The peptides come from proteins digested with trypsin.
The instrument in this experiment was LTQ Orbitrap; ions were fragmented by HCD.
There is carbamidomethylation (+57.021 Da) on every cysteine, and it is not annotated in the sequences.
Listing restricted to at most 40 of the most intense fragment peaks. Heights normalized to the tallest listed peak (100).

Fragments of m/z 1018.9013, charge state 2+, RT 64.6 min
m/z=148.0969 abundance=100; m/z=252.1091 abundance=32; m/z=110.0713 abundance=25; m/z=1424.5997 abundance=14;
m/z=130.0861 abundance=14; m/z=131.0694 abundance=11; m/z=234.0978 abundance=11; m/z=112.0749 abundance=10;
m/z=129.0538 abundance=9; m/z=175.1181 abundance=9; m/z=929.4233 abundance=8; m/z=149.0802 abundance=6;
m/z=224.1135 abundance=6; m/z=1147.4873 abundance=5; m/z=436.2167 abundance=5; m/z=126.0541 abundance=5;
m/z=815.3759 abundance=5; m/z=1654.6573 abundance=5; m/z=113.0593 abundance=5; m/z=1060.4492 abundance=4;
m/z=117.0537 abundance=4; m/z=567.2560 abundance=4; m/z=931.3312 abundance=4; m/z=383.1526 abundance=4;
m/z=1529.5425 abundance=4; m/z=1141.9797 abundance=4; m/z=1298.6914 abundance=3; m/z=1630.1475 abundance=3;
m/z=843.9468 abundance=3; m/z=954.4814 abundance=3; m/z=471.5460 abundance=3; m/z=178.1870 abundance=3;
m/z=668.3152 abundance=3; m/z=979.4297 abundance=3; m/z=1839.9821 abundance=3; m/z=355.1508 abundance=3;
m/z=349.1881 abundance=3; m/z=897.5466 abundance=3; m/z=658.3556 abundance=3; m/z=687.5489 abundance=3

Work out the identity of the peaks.
175.1181 = y(1)+ +R, 349.1881 = y(3)+ +SS, 436.2167 = y(4)+ +S, 567.2560 = y(5)+ +M, 668.3152 = y(6)+ +T, 815.3759 = y(7)+ +F, 929.4233 = y(8)+ +N, 1060.4492 = y(9)+ +M, 1147.4873 = y(10)+ +S, 1424.5997 = y(13)+ +GGY, 1654.6573 = y(15)+ +DD, 252.1091 = b(3)+ +GGH, 383.1526 = b(4)+ +M, 234.0978 = b(3)-H2O+, 224.1135 = a(3)+, 110.0713 = imm. H

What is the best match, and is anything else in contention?
GGHMDDGGYSMNFTMSSSR
Confidence: high, 99%

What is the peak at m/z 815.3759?
Identity of m/z 815.3759: y(7)+ - the last 7 residues (FTMSSSR), charge 1+.